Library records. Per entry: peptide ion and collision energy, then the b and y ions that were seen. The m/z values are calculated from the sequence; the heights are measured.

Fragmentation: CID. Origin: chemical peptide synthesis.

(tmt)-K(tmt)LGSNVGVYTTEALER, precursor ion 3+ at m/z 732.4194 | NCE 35
(294.218 3) (b1++)
(304.162 2) (y2)
(350.760 6) (b2++)
(379.270 7) (b3++)
(417.246 4) (y3)
(422.786 10) (b4++)
(479.808 87) (b5++)
(488.283 27) (y4)
(529.342 69) (b6++)
(557.853 64) (b7++)
(569.791 4) (y10++)
(587.428 5) (b1)
(607.387 100) (b8++)
(617.325 8) (y5)
(619.325 3) (y11++)
(676.346 2) (y12++)
(688.919 42) (b9++)
(700.512 6) (b2)
(718.373 29) (y6)
(719.862 1) (y13++)
(739.443 9) (b10++)
(757.534 3) (b3)
(789.966 8) (b11++)
(804.915 2) (y15++)
(819.421 25) (y7)
(844.566 2) (b4)
(854.488 31) (b12++)
(890.006 30) (b13++)
(946.548 8) (b14++)
(958.609 5) (b5)
(982.484 46) (y8)
(1011.070 31) (b15++)
(1057.677 4) (b6)
(1081.552 10) (y9)
(1114.698 3) (b7)
(1138.574 39) (y10)
(1213.767 5) (b8)
(1237.642 4) (y11)
(1351.685 2) (y12)
(1376.830 1) (b9)
(1495.739 2) (y14)
(1608.823 1) (y15)

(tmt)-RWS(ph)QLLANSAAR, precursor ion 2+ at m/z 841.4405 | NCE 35
(246.156 1) (y2)
(317.193 5) (y3)
(386.271 57) (b1)
(404.225 9) (y4)
(472.270 7) (y9++)
(518.268 30) (y5)
(547.292 5) (b6++)
(555.769 8) (y10++)
(572.351 38) (b2)
(582.810 7) (b7++)
(589.305 99) (y6)
(639.831 17) (b8++)
(648.808 6) (y11++)
(683.348 7) (b9++)
(702.389 62) (y7)
(718.866 28) (b10++)
(739.349 12) (b3)
(754.385 39) (b11++)
(815.473 67) (y8)
(867.408 16) (b4)
(943.532 100) (y9)
(980.492 51) (b5)
(1093.576 45) (b6)
(1110.530 23) (y10)
(1164.613 26) (b7)
(1278.656 13) (b8)
(1296.610 22) (y11)
(1365.688 1) (b9)
(1436.725 8) (b10)
(1507.762 19) (b11)

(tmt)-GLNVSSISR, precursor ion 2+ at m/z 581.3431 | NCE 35
(175.119 32) (y1)
(231.637 7) (y4++)
(262.151 9) (y2)
(287.192 29) (b1)
(375.235 7) (y3)
(400.276 42) (b2)
(462.267 14) (y4)
(514.319 80) (b3)
(549.299 43) (y5)
(613.387 60) (b4)
(648.367 25) (y6)
(700.419 52) (b5)
(762.410 59) (y7)
(787.451 100) (b6)
(875.495 26) (y8)
(900.535 98) (b7)
(987.567 97) (b8)

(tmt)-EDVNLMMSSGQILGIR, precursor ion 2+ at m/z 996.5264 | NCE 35
(345.224 12) (y3)
(359.213 16) (b1)
(458.309 12) (y4)
(474.240 100) (b2)
(531.292 8) (y10++)
(571.393 16) (y5)
(573.308 32) (b3)
(687.351 60) (b4)
(699.451 12) (y6)
(710.376 4) (y13++)
(756.473 20) (y7)
(800.435 72) (b5)
(843.505 28) (y8)
(930.537 76) (y9)
(931.476 100) (b6)
(1061.577 64) (y10)
(1062.516 60) (b7)
(1149.548 20) (b8)
(1192.618 60) (y11)
(1236.580 8) (b9)
(1293.602 8) (b10)
(1305.702 32) (y12)
(1419.745 48) (y13)
(1421.660 24) (b11)
(1518.813 64) (y14)
(1534.744 8) (b12)
(1633.840 20) (y15)
(1647.828 16) (b13)
(1704.850 4) (b14)
(1817.934 16) (b15)

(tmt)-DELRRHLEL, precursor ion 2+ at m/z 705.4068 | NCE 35
(345.197 16) (b1)
(412.248 1) (y6++)
(450.267 2) (b5++)
(468.791 10) (y7++)
(474.240 9) (b2)
(511.287 9) (y4)
(518.796 8) (b6++)
(533.312 68) (y8++)
(575.338 12) (b7++)
(587.324 3) (b3)
(639.859 100) (b8++)
(667.389 11) (y5)
(743.425 5) (b4)
(823.490 2) (y6)
(899.526 7) (b5)
(936.574 8) (y7)
(1065.616 9) (y8)

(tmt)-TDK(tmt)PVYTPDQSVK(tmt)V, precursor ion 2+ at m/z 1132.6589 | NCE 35
(446.245 14) (b2)
(475.344 10) (y2)
(574.413 4) (y3)
(632.371 1) (b7++)
(661.445 2) (y4)
(680.897 2) (b8++)
(731.411 1) (y11++)
(738.411 1) (b9++)
(789.503 44) (y5)
(802.440 5) (b10++)
(803.503 23) (b3)
(845.956 3) (b11++)
(895.490 2) (b12++)
(900.555 5) (b4)
(904.530 3) (y6)
(910.040 100) (y12++)
(967.554 8) (y13++)
(999.624 13) (b5)
(1001.583 34) (y7)
(1074.119 39) (b13++)
(1102.631 15) (y8)
(1162.687 11) (b6)
(1263.735 14) (b7)
(1265.694 10) (y9)
(1364.762 1) (y10)
(1461.815 26) (y11)
(1475.815 36) (b9)
(1603.873 4) (b10)
(1690.905 2) (b11)
(1789.974 5) (b12)
(1819.073 10) (y12)
(1934.100 1) (y13)

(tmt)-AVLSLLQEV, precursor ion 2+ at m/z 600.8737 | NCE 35
(247.129 23) (y2)
(375.187 20) (y3)
(400.276 10) (b2)
(488.271 20) (y4)
(513.360 33) (b3)
(688.388 7) (y6)
(713.476 33) (b5)
(801.472 3) (y7)
(826.560 53) (b6)
(954.619 100) (b7)

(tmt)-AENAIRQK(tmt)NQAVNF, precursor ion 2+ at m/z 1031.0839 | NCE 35
(430.250 4) (b2)
(544.293 4) (b3)
(615.330 5) (b4)
(685.419 5) (b8++)
(728.414 7) (b5)
(742.441 18) (b9++)
(759.441 2) (y11++)
(806.470 39) (b10++)
(816.463 16) (y12++)
(841.989 60) (b11++)
(880.984 3) (y13++)
(884.515 7) (b6)
(891.523 54) (b12++)
(948.544 100) (b13++)
(1012.574 4) (b7)
(1049.594 2) (y7)
(1177.653 4) (y8)
(1333.754 5) (y9)
(1369.832 3) (b8)
(1446.838 2) (y10)
(1483.875 2) (b9)
(1517.875 2) (y11)
(1631.918 3) (y12)

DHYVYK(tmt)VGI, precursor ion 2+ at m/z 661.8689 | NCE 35
(253.093 20) (b2)
(416.156 35) (b3)
(454.294 2) (y6++)
(515.225 26) (b4)
(518.277 57) (b6++)
(535.826 3) (y7++)
(567.811 100) (b7++)
(596.322 58) (b8++)
(604.355 15) (y8++)
(645.450 35) (y4)
(678.288 8) (b5)
(808.513 40) (y5)
(907.581 28) (y6)
(1070.645 25) (y7)

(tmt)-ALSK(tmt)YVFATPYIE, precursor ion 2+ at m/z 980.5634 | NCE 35
(301.207 1) (b1)
(414.291 2) (b2)
(501.323 2) (b3)
(521.261 19) (y4)
(560.860 12) (b6++)
(622.308 8) (y5)
(634.394 39) (b7++)
(669.913 34) (b8++)
(693.345 6) (y6)
(720.437 100) (b9++)
(730.405 3) (y10++)
(768.963 2) (b10++)
(830.463 8) (y12++)
(840.414 5) (y7)
(850.495 79) (b11++)
(858.581 11) (b4)
(907.037 64) (b12++)
(939.482 6) (y8)
(1021.645 5) (b5)
(1120.713 13) (b6)
(1267.781 20) (b7)
(1338.819 13) (b8)
(1439.866 32) (b9)
(1459.803 1) (y10)
(1546.835 1) (y11)

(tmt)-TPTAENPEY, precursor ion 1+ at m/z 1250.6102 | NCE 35
(408.177 3) (y3)
(522.219 2) (y4)
(529.318 7) (b3)
(600.355 12) (b4)
(722.299 4) (y6)
(729.398 47) (b5)
(843.441 100) (b6)
(920.400 39) (y8)
(940.494 6) (b7)
(1069.536 42) (b8)

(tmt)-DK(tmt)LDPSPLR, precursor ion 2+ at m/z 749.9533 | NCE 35
(345.197 2) (b1)
(465.787 1) (b4++)
(569.341 92) (y5)
(577.858 7) (y8++)
(684.367 1) (y6)
(930.566 100) (b4)
(1154.709 1) (y8)

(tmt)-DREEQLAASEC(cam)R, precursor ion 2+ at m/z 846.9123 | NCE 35
(335.150 16) (y2)
(345.197 6) (b1)
(464.192 2) (y3)
(501.298 7) (b2)
(536.285 2) (b7++)
(551.224 3) (y4)
(571.804 2) (b8++)
(615.320 3) (b9++)
(622.261 4) (y5)
(630.341 7) (b3)
(674.817 100) (y11++)
(679.841 8) (b10++)
(693.298 4) (y6)
(759.383 28) (b4)
(806.383 7) (y7)
(887.442 4) (b5)
(934.441 17) (y8)
(1000.526 4) (b6)
(1063.484 9) (y9)
(1071.563 4) (b7)
(1142.600 5) (b8)
(1192.526 10) (y10)
(1229.632 1) (b9)
(1348.627 5) (y11)
(1358.675 21) (b10)
(1518.706 4) (b11)

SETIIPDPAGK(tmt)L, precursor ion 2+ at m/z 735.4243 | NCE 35
(318.130 3) (b3)
(431.214 13) (b4)
(463.779 9) (y7++)
(489.360 2) (y2)
(520.321 9) (y8++)
(544.298 22) (b5)
(546.381 4) (y3)
(576.863 3) (y9++)
(617.418 2) (y4)
(627.387 7) (y10++)
(641.350 3) (b6)
(669.877 28) (b11++)
(691.908 9) (y11++)
(714.471 32) (y5)
(756.377 2) (b7)
(829.498 3) (y6)
(924.467 2) (b9)
(926.551 100) (y7)
(981.489 1) (b10)
(1039.635 8) (y8)